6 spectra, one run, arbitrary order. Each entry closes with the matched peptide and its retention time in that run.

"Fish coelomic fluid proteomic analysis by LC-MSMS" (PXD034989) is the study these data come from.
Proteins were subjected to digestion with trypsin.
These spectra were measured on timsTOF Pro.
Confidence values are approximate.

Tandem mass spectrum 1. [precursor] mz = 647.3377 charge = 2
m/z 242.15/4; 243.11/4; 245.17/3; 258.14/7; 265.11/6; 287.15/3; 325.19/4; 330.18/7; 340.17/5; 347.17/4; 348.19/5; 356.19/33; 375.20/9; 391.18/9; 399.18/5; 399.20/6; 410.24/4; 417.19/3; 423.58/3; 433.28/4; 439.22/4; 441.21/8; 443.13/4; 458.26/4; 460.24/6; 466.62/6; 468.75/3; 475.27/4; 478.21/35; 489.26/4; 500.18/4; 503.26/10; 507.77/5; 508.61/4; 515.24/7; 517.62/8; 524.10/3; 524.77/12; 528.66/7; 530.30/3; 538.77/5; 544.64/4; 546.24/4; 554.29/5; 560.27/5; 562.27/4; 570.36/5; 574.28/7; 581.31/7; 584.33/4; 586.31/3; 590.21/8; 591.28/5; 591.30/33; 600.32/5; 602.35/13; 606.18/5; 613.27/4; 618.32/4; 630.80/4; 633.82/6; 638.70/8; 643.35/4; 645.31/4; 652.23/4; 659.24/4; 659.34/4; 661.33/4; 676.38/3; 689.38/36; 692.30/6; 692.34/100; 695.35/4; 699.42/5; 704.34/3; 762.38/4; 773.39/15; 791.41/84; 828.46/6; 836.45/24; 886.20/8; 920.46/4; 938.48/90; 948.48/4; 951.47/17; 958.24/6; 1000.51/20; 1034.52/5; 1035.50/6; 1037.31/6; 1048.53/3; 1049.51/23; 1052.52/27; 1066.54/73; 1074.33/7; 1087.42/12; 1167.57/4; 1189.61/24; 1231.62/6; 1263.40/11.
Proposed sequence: NLQFVTLSDEK
Estimated confidence: 99%
Peak assignments: 391.18 (y3), 478.21 (y4), 591.30 (y5), 692.34 (y6), 791.41 (y7), 938.48 (y8), 1066.54 (y9), 356.19 (b3), 503.26 (b4), 258.14 (y2-H2O), 574.28 (y5-NH3), 287.15 (y5-H2O 2+), 920.46 (y8-H2O), 1048.53 (y9-H2O), 1049.51 (y9-NH3), 524.77 (y9-H2O 2+), 581.31 (y10-H2O 2+), 1000.51 (b9-H2O), 242.15 (internal-LQ), 348.19 (internal-FVT), 375.20 (internal-QFV)
tR = 55.3 min

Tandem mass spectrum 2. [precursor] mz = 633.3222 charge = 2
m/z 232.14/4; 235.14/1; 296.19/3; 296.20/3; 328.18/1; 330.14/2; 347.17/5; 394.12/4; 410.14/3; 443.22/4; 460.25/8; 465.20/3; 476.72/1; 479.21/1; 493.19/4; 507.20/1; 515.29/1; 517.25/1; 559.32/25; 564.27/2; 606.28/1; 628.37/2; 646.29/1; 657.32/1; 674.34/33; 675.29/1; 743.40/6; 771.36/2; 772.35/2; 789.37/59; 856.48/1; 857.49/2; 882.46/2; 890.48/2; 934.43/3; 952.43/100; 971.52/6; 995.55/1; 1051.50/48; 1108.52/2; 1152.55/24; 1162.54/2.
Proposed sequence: ITVYDDVLDGR
Estimated confidence: 99%
Peak assignments: 232.14 (y2), 347.17 (y3), 460.25 (y4), 559.32 (y5), 674.34 (y6), 789.37 (y7), 952.43 (y8), 476.72 (y8 2+), 1051.50 (y9), 1152.55 (y10), 330.14 (y3-NH3), 443.22 (y4-NH3), 657.32 (y6-NH3), 771.36 (y7-H2O), 772.35 (y7-NH3), 934.43 (y8-H2O), 517.25 (y9-H2O 2+), 296.19 (b3-H2O), 328.18 (internal-DVL), 394.12 (internal-YDD), 479.21 (internal-TVYD), 493.19 (internal-VYDD)
Further peaks fit a co-eluting peptide: MYDIDLAATPR (2+), giving 515.29 (y5), 628.37 (y6), 743.40 (y7), 856.48 (y8), 971.52 (y9)
tR = 57.6 min

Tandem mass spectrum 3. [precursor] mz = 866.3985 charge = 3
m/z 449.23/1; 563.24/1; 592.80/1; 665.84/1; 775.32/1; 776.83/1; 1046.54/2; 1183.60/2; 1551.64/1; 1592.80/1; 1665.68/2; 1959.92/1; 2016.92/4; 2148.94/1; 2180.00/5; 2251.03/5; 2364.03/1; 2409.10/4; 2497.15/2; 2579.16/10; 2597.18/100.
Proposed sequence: TSGTAYGHDDYVFHNELLQSQSK
Estimated confidence: 99%
Peak assignments: 449.23 (y4), 1046.54 (y9), 1183.60 (y10), 665.84 (y11 2+), 1592.80 (y13), 1959.92 (y16), 2016.92 (y17), 2180.00 (y18), 2251.03 (y19), 2409.10 (y21), 1551.64 (b14), 1665.68 (b15), 2148.94 (b19), 2364.03 (b21), 563.24 (b6-H2O), 2597.18 (p)
tR = 49.9 min

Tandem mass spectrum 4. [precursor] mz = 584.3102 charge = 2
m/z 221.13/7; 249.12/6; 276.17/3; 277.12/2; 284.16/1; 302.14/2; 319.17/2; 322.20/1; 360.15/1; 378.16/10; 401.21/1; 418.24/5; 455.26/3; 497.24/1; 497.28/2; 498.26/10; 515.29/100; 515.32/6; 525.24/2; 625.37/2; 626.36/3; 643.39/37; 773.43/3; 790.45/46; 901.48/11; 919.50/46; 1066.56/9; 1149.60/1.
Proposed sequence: TFEFKPVSGR
Estimated confidence: 99%
Peak assignments: 319.17 (y3), 418.24 (y4), 515.29 (y5), 643.39 (y6), 322.20 (y6 2+), 790.45 (y7), 919.50 (y8), 1066.56 (y9), 249.12 (b2), 378.16 (b3), 525.24 (b4), 302.14 (y3-NH3), 401.21 (y4-NH3), 497.28 (y5-H2O), 498.26 (y5-NH3), 625.37 (y6-H2O), 626.36 (y6-NH3), 773.43 (y7-NH3), 901.48 (y8-H2O), 360.15 (b3-H2O), 221.13 (a2), 497.24 (a4), 276.17 (internal-FK), 277.12 (internal-FE), 284.16 (internal-PVS)
tR = 31.5 min

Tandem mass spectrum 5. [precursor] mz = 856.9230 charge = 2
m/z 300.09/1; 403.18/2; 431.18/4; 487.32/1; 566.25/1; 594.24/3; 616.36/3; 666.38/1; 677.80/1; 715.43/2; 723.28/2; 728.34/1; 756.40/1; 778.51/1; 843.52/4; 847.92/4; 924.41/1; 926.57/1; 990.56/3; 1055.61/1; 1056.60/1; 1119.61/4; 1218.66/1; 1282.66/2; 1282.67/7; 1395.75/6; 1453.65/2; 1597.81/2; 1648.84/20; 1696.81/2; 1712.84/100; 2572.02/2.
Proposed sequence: DSDIYEM(ox)KVEQVLK
Estimated confidence: 99%
Peak assignments: 487.32 (y4), 616.36 (y5), 715.43 (y6), 843.52 (y7), 990.56 (y8), 1119.61 (y9), 1282.67 (y10), 1395.75 (y11), 1597.81 (y13), 431.18 (b4), 594.24 (b5), 723.28 (b6), 677.80 (b11 2+), 1453.65 (b12), 1055.61 (y9-CH4SO), 300.09 (b3-H2O), 403.18 (a4), 566.25 (a5), 847.92 (p-H2O 2+), 1712.84 (p)
tR = 58.3 min

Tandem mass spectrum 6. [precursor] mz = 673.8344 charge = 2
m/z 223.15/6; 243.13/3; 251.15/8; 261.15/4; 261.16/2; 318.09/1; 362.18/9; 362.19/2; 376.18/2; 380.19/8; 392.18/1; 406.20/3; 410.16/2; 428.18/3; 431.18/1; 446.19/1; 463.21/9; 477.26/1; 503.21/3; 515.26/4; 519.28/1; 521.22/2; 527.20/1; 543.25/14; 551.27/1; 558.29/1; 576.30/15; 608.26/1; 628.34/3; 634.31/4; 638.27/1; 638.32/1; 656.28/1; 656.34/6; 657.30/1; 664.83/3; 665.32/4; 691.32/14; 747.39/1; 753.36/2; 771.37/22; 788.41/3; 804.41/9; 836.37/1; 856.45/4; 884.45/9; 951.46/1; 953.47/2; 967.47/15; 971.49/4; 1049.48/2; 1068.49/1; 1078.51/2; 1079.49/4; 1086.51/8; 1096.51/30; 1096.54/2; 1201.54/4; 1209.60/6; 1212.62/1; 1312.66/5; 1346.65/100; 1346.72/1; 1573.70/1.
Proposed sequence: HLEYIDLSDNK
Estimated confidence: 99%
Peak assignments: 261.15 (y2), 376.18 (y3), 463.21 (y4), 576.30 (y5), 691.32 (y6), 804.41 (y7), 967.47 (y8), 1096.51 (y9), 1209.60 (y10), 251.15 (b2), 380.19 (b3), 543.25 (b4), 656.34 (b5), 771.37 (b6), 884.45 (b7), 971.49 (b8), 1086.51 (b9), 446.19 (y4-NH3), 558.29 (y5-H2O), 1078.51 (y9-H2O), 1079.49 (y9-NH3), 362.18 (b3-H2O), 753.36 (b6-H2O), 953.47 (b8-H2O), 1068.49 (b9-H2O), 223.15 (a2), 515.26 (a4), 628.34 (a5), 856.45 (a7), 664.83 (p-H2O 2+), 665.32 (p-NH3 2+), 1346.65 (p), 392.18 (internal-YID), 406.20 (internal-LEY), 431.18 (internal-DLSD), 519.28 (internal-LEYI), 521.22 (internal-EYID)
tR = 38.5 min